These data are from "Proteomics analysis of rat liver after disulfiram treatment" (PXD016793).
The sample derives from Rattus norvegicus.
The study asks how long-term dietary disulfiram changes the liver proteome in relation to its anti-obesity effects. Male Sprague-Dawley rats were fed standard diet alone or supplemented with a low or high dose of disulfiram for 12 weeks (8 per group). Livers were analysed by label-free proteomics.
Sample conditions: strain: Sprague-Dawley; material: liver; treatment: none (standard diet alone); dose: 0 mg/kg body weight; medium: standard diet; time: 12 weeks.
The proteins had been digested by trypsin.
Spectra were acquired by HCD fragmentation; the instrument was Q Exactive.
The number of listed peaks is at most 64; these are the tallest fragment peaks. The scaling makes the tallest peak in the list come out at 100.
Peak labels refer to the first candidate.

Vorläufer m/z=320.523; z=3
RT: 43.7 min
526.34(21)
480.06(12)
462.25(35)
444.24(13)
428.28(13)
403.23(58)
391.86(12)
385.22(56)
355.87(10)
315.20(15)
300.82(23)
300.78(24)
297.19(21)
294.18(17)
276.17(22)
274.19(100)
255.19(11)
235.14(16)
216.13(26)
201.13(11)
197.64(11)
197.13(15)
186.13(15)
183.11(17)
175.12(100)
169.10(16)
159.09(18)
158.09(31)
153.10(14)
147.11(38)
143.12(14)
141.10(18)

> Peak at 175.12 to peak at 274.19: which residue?
The two peaks differ by 99.07; this matches valine (V), residue mass 99.07.

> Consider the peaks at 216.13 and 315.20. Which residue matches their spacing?
A difference of 99.07 is observed; it matches valine (V), residue mass 99.07.

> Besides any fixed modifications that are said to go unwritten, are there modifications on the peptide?
No reportable modification.

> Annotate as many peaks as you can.
175.12 -> y1 | 274.19 -> y2 | 403.23 -> y3 | 216.13 -> b2 | 315.20 -> b3 | 444.24 -> b4 | 158.09 -> y1-NH3 | 385.22 -> y3-H2O | 297.19 -> b3-H2O

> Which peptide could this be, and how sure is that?
SKVELEVR - 0.99

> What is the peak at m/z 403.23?
You are looking at y3 at m/z 403.23, which corresponds to the last 3 residues (EVR), charge 1+.

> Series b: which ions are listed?
b2, b3 and b4.